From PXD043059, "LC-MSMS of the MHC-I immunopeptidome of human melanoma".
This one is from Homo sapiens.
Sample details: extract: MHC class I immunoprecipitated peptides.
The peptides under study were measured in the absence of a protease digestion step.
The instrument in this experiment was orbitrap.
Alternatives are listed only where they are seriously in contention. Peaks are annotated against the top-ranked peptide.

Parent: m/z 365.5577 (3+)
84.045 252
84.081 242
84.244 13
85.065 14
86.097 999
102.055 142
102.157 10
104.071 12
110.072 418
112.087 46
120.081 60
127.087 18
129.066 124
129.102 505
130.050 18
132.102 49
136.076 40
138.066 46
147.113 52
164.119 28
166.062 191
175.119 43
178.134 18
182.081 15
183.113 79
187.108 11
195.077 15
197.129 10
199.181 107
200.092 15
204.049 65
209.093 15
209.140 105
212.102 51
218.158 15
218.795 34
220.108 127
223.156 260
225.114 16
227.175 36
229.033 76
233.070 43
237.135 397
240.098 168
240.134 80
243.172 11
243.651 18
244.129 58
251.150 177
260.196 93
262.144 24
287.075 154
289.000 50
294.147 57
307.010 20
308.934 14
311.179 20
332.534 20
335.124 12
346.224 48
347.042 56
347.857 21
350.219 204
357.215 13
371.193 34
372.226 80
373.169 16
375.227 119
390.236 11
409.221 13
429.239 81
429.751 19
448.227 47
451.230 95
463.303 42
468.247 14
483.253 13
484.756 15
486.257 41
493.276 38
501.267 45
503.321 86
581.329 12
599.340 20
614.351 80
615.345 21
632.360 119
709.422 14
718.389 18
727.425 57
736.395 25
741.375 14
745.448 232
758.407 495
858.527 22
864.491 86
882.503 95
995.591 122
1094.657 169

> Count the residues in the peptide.
It contains 9 residues.

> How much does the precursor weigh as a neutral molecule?
1093.651 Da, where the mass equals 3 times (m/z − 1.00728).

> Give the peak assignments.
132.102 [y1 +I]; 260.196 [y2 +K]; 375.227 [y3 +D]; 503.321 [y4 +K]; 632.360 [y5 +E]; 745.448 [y6 +I]; 858.527 [y7 +I]; 995.591 [y8 +H]; 332.534 [y8^3]; 237.135 [b2 +VH]; 350.219 [b3 +I]; 463.303 [b4 +I]; 243.172 [y2-NH3]; 357.215 [y3-H2O]; 243.651 [y4-NH3^2]; 614.351 [y5-H2O]; 615.345 [y5-NH3]; 727.425 [y6-H2O]; 209.140 [a2]; 1094.657 [precursor]; 372.226 [KDK internal]; 373.169 [EKD internal]; 486.257 [IEKD internal]; 493.276 [HIIE internal]; 501.267 [EKDK internal]; 84.045 [Imm-E-H2O]; 84.081 [Imm-K-NH3]; 86.097 [Imm-L/I]; 102.055 [Imm-E]; 110.072 [Imm-H]

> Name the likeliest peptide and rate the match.
* VHIIEKDKI | 0.99